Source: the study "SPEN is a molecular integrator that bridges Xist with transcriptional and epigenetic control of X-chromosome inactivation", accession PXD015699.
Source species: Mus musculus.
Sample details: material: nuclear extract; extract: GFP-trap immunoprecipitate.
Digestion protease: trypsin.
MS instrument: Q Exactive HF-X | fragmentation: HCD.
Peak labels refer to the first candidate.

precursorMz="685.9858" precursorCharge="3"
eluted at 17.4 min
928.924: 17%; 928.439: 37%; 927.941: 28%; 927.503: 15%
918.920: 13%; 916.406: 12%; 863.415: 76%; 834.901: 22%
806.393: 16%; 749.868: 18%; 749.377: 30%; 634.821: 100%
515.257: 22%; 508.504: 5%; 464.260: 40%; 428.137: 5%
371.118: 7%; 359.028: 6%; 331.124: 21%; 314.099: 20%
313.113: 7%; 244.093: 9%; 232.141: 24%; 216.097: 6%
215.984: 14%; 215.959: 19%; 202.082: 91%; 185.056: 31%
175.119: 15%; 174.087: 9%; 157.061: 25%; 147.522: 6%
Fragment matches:
175.119	y(1) +R
232.141	y(2) +G
515.257	y(5) +PGE
927.503	y(8) +QRK
464.260	y(8)^2
634.821	y(11)^2 +PED
749.377	y(13)^2 +TQ
806.393	y(14)^2 +N
834.901	y(15)^2 +G
863.415	y(16)^2 +G
927.941	y(17)^2 +E
202.082	b(2) +SN
331.124	b(3) +E
185.056	b(2)-NH3
313.113	b(3)-H2O
314.099	b(3)-NH3
371.118	b(4)-NH3
428.137	b(5)-NH3
174.087	a(2)
216.097	int NT
244.093	int NE
928.439	y(17)^2+i
Candidate sequences: {"SNEGGNTQPEDQRKPGEGR": 0.99}
Molecular formula: C80H130N30O34 | Calculated mass: 2054.9366 Da | Mass error: -0.5 ppm | Intensity explained: 82% | Protein match: E3 ubiquitin-protein ligase RNF213 (Rnf213, E9Q555) | Residues: 298-316 | Taxon: Mus musculus | Measured neutral mass: 2054.936 Da